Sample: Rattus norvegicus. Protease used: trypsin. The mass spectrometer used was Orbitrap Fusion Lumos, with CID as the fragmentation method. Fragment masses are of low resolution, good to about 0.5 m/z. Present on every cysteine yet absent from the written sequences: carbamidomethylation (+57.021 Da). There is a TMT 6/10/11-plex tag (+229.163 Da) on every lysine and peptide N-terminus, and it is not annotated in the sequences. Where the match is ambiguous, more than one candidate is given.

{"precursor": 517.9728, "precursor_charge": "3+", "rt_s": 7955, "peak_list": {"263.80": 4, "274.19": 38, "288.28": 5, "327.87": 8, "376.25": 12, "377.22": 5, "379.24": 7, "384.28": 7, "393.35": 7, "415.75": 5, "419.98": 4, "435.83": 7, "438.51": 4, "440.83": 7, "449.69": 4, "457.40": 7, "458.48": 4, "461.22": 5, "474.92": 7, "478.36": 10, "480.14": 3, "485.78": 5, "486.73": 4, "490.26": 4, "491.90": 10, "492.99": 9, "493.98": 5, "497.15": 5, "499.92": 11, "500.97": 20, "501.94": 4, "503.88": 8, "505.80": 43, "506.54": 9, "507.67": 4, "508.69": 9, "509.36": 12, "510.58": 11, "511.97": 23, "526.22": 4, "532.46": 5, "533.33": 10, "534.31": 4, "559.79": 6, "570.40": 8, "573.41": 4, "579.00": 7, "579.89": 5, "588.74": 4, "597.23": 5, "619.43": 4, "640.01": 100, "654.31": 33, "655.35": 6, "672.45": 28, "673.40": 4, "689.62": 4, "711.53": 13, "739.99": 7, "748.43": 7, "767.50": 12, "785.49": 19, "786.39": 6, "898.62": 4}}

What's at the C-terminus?
Residue: arginine (R).

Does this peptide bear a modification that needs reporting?
No, there is none to report.

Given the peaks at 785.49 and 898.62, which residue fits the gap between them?
The match is leucine or isoleucine (L/I): gap 113.13, residue mass 113.08.

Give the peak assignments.
y2 274.19
y6^2+ 327.87
b7^2+ 478.36
y9^2+ 490.26
precursor-18^3+ 511.97
y4 526.22
b10^2+ 640.01
y6 654.31
y6 13C 655.35
b4 672.45
b4 13C 673.40
y7 or b5-18 767.50
b5 785.49
b5 13C 786.39
b6 898.62

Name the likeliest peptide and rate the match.
#1 EITVILGAHDVR, 0.99

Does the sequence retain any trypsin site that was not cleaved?
Missed sites: 0.

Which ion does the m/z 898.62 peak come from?
m/z 898.62 = b6; the first 6 residues (EITVIL), charge 1+.